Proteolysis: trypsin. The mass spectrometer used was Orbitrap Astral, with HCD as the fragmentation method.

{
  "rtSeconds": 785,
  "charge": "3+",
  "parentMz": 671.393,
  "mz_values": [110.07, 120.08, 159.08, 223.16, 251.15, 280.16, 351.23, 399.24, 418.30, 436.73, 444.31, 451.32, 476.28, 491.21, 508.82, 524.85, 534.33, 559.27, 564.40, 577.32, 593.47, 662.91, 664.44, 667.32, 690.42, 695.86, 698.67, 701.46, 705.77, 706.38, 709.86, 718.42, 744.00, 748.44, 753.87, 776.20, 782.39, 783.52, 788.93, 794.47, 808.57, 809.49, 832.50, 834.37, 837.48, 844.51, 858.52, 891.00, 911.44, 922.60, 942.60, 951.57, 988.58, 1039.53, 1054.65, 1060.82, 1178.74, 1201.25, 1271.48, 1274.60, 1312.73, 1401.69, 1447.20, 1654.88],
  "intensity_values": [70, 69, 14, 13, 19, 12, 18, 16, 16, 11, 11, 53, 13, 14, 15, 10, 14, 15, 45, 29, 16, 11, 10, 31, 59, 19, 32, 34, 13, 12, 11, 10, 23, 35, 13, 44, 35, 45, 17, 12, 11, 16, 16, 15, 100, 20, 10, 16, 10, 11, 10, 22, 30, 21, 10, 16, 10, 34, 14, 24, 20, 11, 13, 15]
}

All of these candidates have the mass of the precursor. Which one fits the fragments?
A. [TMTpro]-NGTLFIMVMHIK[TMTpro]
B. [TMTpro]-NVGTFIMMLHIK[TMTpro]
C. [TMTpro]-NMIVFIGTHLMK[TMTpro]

Option A. Number of matched b and y ions: 9 for A, 4 for B and 2 for C.

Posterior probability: 99%
Fragment assignments: [(451.32, "y1"), (564.40, "y2"), (701.46, "y3"), (351.23, "y3++"), (832.50, "y4"), (718.42, "y9++"), (577.32, "b3"), (690.42, "b4"), (837.48, "b5"), (110.07, "immonium H"), (120.08, "immonium F")]